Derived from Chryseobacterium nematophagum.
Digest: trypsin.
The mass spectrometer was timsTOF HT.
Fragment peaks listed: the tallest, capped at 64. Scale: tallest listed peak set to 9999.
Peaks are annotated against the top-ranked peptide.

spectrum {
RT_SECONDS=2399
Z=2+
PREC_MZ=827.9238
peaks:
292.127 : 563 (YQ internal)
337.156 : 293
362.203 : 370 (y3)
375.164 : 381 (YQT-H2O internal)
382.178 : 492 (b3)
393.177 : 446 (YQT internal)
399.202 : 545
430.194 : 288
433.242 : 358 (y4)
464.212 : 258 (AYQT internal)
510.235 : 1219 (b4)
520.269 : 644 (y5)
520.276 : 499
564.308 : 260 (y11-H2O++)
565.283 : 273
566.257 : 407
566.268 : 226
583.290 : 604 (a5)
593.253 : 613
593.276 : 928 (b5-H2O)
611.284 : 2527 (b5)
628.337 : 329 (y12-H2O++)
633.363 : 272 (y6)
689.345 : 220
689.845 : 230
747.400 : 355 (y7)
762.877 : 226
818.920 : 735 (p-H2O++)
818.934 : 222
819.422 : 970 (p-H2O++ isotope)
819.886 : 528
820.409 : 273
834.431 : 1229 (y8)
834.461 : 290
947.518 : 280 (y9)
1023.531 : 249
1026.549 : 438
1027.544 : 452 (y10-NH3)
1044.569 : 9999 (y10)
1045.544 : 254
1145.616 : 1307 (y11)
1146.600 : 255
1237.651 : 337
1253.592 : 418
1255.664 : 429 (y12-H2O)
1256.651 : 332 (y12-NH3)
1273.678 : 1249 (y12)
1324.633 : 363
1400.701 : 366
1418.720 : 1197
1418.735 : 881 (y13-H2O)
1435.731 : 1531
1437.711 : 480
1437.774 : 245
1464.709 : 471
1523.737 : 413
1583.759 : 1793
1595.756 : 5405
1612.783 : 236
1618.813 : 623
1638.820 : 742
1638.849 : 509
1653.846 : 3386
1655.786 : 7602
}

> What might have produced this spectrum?
FAYQTPLSNISASQK
Chance of being right: 99%
Other possibilities: -